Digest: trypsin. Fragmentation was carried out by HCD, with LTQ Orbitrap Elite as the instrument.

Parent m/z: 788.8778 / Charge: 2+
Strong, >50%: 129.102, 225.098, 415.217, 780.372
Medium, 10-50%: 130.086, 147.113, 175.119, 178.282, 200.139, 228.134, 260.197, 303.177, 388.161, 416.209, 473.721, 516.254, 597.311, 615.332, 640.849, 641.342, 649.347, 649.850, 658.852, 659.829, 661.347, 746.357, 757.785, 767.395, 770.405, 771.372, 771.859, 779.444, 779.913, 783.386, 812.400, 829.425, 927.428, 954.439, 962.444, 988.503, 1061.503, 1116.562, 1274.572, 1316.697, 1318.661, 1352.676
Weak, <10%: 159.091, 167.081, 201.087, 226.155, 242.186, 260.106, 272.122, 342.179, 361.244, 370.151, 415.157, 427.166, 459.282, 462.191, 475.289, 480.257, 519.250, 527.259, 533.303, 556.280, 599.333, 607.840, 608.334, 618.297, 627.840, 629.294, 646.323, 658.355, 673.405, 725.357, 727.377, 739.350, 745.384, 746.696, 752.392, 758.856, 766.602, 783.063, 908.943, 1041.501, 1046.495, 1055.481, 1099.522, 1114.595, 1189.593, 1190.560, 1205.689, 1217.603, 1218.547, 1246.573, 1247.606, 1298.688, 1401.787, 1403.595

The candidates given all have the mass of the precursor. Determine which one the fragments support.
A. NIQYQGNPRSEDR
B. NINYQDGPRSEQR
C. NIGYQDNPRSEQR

NINYQDGPRSEQR, listed as B. b and y ions matched in the spectrum: 3 for A, 9 for B and 5 for C.

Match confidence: 99%
Interpreted peaks:
y1: 175.119
y2: 303.177
y4: 519.250
y7: 829.425
y7²⁺: 415.217
y10²⁺: 618.297
b2: 228.134
b3: 342.179
b11: 1274.572
y7-NH3: 812.400
y8-NH3: 927.428
y9-NH3: 1055.481
y10-NH3: 1218.547
a2: 200.139
a11: 1246.573
p-NH3²⁺: 780.372
Looks chimeric with: SHYKVGENADSQIK (2+), giving y1 147.113, b2 225.098, y2 260.197, b3 388.161, y4 475.289, b4 516.254, y6 661.347